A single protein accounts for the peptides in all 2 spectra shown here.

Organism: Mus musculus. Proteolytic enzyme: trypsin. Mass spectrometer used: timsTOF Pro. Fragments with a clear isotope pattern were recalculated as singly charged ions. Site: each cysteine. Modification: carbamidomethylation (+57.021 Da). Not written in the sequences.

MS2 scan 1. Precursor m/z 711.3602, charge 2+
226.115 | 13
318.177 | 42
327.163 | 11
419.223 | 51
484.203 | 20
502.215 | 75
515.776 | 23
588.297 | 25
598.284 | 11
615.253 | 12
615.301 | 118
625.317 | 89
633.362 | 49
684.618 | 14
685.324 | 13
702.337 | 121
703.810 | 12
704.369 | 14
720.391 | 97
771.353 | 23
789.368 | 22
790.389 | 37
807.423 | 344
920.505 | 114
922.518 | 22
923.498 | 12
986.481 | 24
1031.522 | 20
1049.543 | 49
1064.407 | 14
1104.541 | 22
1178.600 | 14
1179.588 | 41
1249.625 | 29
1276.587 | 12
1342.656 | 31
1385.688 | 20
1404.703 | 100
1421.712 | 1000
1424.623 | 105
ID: ATAEEISSK[+86.0368]TGNK
How sure: strong
What each peak is: b3-18 at 226.115; y3 at 318.177; y4 at 419.223; b5-18 at 484.203; b5 at 502.215; b6 at 615.301; y11^2+ at 625.317; y5 at 633.362; b7 at 702.337; y6 at 720.391; b8-18 at 771.353; b8 at 789.368; y7-17 at 790.389; y7 at 807.423; y8 at 920.505; b9-17 at 986.481; y9-18 at 1031.522; y9 at 1049.543; b10 at 1104.541; y10 at 1178.600; y11 at 1249.625; prec at 1421.712

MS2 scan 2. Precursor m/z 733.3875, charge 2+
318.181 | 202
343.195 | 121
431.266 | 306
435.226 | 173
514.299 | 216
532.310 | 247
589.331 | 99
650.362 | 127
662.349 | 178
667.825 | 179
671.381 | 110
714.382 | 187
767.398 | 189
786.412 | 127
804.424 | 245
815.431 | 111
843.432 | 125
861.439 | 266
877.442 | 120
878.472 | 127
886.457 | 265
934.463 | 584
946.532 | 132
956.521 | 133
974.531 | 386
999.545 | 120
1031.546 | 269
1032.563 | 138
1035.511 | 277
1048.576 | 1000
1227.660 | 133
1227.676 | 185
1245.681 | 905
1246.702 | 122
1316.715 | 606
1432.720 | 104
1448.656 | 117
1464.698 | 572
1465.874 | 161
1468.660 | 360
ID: VAFITGGGTGLGK[+86.0368]AM
How sure: strong
What each peak is: b3 at 318.181; internal-GK[+86.0368]A at 343.195; b4 at 431.266; y3 at 435.226; b5-18 at 514.299; b5 at 532.310; b6 at 589.331; y6 at 662.349; b9-18 at 786.412; b9 at 804.424; b10-18 at 843.432; b10 at 861.439; y9 at 877.442; y10 at 934.463; a11 at 946.532; b11-18 at 956.521; b11 at 974.531; b12 at 1031.546; y11 at 1035.511; b13-18 at 1227.676; b13 at 1245.681; b14 at 1316.715

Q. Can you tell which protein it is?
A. 2,4-dienoyl-CoA reductase [(3E)-enoyl-CoA-producing], mitochondrial (Decr1, Q9CQ62).

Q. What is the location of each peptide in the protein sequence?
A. VAFITGGGTGLGKAM (61-75), ATAEEISSKTGNK (98-110).

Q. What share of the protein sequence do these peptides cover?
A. 8% of the protein: 28 of 335 residues.